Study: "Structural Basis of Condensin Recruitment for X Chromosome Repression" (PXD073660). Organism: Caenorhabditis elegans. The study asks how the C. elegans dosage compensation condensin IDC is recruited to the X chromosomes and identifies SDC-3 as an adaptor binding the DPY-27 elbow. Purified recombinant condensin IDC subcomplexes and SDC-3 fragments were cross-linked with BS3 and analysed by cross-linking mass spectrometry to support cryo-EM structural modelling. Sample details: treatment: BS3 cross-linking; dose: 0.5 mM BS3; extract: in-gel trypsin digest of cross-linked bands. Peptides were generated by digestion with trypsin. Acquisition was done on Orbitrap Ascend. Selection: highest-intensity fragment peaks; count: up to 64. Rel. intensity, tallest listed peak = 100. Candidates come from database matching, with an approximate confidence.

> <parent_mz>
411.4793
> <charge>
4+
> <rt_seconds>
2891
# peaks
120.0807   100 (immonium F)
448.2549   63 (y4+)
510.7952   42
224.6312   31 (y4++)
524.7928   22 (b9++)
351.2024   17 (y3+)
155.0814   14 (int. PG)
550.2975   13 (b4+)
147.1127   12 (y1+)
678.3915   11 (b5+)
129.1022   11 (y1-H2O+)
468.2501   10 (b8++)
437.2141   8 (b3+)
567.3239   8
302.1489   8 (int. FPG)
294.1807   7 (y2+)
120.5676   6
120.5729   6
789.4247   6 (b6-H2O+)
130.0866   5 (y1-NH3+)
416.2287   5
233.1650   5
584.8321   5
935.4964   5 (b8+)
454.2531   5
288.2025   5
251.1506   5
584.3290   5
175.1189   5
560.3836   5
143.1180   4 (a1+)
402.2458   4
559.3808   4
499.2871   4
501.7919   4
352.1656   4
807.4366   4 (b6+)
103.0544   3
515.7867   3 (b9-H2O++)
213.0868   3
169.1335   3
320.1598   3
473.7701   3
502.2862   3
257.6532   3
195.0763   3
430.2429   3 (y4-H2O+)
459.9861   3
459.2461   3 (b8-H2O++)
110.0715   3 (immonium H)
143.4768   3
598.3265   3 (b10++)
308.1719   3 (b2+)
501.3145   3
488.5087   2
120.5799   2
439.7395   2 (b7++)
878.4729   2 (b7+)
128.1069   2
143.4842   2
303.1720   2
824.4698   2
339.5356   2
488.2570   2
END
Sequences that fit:
  [Carbamidomethyl]-LHELKEAGLFPGFK (0.60)
  LH[Carbamidomethyl]ELKEAGLFPGFK (0.05)
  LHE[Carbamidomethyl]LKEAGLFPGFK (0.05)
Measured neutral mass: 1641.888 Da